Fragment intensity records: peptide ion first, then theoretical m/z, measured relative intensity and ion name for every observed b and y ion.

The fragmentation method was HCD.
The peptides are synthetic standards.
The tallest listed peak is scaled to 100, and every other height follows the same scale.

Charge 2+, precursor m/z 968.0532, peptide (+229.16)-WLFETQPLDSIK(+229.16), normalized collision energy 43
m/z 376.276 intensidad 63 y1
m/z 416.250 intensidad 100 b1
m/z 489.360 intensidad 11 y2
m/z 529.334 intensidad 59 b2
m/z 576.392 intensidad 49 y3
m/z 676.402 intensidad 25 b3
m/z 691.419 intensidad 15 y4
m/z 804.503 intensidad 6 y5
m/z 805.445 intensidad 35 b4
m/z 901.556 intensidad 30 y6
m/z 906.492 intensidad 15 b5
m/z 1034.551 intensidad 7 b6
m/z 1359.715 intensidad 2 b9

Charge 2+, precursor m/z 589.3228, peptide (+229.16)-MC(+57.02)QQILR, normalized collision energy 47
m/z 175.119 intensidad 100 y1
m/z 288.203 intensidad 13 y2
m/z 361.211 intensidad 49 b1
m/z 401.287 intensidad 7 y3
m/z 521.241 intensidad 50 b2
m/z 529.346 intensidad 5 y4
m/z 649.300 intensidad 40 b3
m/z 657.404 intensidad 4 y5
m/z 777.359 intensidad 30 b4
m/z 817.435 intensidad 7 y6
m/z 890.443 intensidad 3 b5

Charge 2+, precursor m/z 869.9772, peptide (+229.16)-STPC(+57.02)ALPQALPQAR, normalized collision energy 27
m/z 175.119 intensidad 18 y1
m/z 246.156 intensidad 3 y2
m/z 317.202 intensidad 31 b1
m/z 418.250 intensidad 100 b2
m/z 471.267 intensidad 41 y4
m/z 584.352 intensidad 7 y5
m/z 655.389 intensidad 7 y6
m/z 661.356 intensidad 12 y12^2+
m/z 675.333 intensidad 7 b4
m/z 746.370 intensidad 23 b5
m/z 859.455 intensidad 85 b6
m/z 880.500 intensidad 98 y8
m/z 993.584 intensidad 18 y9
m/z 1064.621 intensidad 7 y10
m/z 1084.566 intensidad 6 b8
m/z 1155.603 intensidad 8 b9
m/z 1268.687 intensidad 31 b10
m/z 1321.704 intensidad 53 y12
m/z 1422.752 intensidad 14 y13
m/z 1564.835 intensidad 4 b13